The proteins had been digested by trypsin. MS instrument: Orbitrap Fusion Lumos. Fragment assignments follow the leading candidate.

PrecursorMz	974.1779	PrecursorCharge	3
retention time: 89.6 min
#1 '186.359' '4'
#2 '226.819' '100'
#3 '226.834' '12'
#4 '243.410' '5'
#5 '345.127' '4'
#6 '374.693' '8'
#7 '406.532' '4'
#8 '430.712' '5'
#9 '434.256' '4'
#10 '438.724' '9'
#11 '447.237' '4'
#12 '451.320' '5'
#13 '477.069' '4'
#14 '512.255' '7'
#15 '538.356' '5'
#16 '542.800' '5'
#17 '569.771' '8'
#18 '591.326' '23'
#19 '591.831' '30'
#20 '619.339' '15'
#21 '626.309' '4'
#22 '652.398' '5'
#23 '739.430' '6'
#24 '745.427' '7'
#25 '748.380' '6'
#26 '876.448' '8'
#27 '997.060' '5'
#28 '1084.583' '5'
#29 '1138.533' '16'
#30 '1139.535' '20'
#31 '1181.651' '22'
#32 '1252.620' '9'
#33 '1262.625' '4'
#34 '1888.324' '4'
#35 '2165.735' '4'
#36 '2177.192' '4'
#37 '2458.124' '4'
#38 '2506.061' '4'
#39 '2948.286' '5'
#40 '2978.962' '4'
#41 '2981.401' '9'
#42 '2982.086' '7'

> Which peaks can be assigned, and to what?
m/z 451.320: y1
m/z 538.356: y2
m/z 652.398: y3
m/z 739.430: y4
m/z 1084.583: y7
m/z 542.800: y7++
m/z 1181.651: y8
m/z 591.326: y8++
m/z 434.256: b1
m/z 619.339: b3
m/z 748.380: b4
m/z 876.448: b5
m/z 1138.533: b7
m/z 591.831: y8++ 13C
m/z 1139.535: b7 13C

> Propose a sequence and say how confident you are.
  [+304.2071]-EANEQFDLIFIDPPTFSNSK[+304.2071]: 99%

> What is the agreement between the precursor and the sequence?
theoretical_mz=974.1790; error=-1.1 ppm.